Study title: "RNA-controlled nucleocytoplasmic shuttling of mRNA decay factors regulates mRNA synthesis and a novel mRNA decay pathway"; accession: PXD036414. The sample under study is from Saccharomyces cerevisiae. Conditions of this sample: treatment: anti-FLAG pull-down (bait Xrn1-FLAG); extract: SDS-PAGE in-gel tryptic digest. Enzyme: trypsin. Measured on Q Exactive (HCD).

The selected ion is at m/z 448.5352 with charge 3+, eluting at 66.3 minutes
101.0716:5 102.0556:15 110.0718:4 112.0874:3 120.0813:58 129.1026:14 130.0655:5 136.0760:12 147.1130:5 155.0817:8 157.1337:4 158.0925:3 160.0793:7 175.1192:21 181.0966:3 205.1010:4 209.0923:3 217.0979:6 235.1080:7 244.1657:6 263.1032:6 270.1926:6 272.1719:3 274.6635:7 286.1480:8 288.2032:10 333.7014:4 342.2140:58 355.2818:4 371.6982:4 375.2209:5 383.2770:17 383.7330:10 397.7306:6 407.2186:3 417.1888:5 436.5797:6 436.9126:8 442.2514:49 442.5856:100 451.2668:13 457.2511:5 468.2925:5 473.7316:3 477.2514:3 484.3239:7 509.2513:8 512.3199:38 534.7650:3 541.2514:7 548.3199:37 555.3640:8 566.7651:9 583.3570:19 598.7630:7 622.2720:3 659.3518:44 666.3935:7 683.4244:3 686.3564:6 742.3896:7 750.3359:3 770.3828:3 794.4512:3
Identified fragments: y1 +R = 175.1192 | y4 +HM(ox)Y = 622.2720 | y5 +Q = 750.3359 | y8(2+) +ALM(ox) = 541.2514 | y9(2+) +D = 598.7630 | b2 +FD = 263.1032 | y1-NH3 = 158.0925 | y8-CH4SO(2+) = 509.2513 | y9-CH4SO(2+) = 566.7651 | a2 = 235.1080 | immonium Q = 101.0716 | immonium H = 110.0718 | immonium R-NH3 = 112.0874 | immonium F = 120.0813 | immonium Y = 136.0760
Leading candidate: FDALM(ox)QHM(ox)YR
P(correct): 99%
Alternative assignments: none
Modifications: oxidation on M5 and oxidation on M8
Elemental formula: C58H86N16O17S2
Theoretical neutral mass: 1342.5798 Da
Precursor mass error: +2.9 ppm
Observed mass: 1342.584 Da